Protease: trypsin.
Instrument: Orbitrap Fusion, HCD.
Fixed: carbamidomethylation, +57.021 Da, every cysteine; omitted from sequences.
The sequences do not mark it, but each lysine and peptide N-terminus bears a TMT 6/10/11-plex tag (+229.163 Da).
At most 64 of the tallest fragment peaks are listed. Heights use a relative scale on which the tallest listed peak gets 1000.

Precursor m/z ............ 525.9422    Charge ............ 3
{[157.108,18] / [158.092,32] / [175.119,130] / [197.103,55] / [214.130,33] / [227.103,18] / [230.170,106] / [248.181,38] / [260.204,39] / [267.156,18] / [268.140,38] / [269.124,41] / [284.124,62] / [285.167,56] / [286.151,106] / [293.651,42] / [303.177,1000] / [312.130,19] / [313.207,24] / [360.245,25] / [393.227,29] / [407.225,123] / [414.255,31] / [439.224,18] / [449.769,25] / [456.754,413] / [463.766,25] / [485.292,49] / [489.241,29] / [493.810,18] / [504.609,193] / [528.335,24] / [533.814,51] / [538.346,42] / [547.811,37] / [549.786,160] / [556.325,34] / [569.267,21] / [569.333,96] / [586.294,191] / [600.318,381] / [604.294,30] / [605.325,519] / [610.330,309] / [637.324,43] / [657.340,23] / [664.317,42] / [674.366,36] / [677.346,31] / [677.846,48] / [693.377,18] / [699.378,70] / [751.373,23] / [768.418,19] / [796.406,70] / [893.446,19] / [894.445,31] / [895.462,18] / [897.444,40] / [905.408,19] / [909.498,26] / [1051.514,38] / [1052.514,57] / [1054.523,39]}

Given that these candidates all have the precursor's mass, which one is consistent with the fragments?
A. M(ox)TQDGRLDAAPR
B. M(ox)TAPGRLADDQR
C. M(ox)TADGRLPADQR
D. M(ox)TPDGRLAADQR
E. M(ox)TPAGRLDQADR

Option C. b and y ions matched: 3 for A, 5 for B, 11 for C, 6 for D and 4 for E.

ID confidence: 99%
Interpreted peaks: y1-H2O at 157.11 | y1-NH3 at 158.09 | y1 at 175.12 | internal GR at 214.13 | intact tag at 230.17 | internal PAD at 284.12 | y2-H2O at 285.17 | y2-NH3 at 286.15 | y5^2+ at 293.65 | y2 at 303.18 | b2-CH4SO at 414.26 | b6^2+ at 439.22 | y8^2+ at 456.75 | b3-CH4SO at 485.29 | y4 at 489.24 | p-CH4SO^3+ at 504.61 | y10^2+ at 549.79 | y5-NH3 at 569.27 | y5 at 586.29 | b4-CH4SO at 600.32 | b10^2+ at 637.32 | b5-CH4SO at 657.34 | b4 at 664.32 | y6 at 699.38